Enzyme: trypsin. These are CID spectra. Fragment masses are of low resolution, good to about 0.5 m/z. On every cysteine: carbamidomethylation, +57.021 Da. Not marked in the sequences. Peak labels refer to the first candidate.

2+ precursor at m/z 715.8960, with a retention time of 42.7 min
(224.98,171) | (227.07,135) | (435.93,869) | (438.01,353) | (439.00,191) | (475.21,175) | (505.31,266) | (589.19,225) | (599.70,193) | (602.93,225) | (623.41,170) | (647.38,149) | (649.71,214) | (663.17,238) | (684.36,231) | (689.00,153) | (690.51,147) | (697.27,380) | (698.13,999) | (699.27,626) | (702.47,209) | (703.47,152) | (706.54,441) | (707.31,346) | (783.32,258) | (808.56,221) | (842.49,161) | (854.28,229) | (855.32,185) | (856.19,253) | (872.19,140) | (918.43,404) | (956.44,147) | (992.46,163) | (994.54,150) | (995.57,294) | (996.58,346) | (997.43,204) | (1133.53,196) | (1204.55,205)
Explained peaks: 475.21 (y4), 589.19 (y5 +N), 702.47 (y6 +I), 918.43 (y8 +SE), 1133.53 (y10 +SQ), 1204.55 (y11 +A), 602.93 (y11++), 227.07 (b2 +LL), 842.49 (b8), 956.44 (b9 +N), 684.36 (y6-H2O), 706.54 (parent-H2O++)
Ranking:
#1 LLASQSEINSLQK (firm)
Mods: none | Elemental formula: C61H107N17O22 | Monoisotopic mass: 1429.7777 Da | Mass error: -0.1 ppm | Explained intensity: 25% | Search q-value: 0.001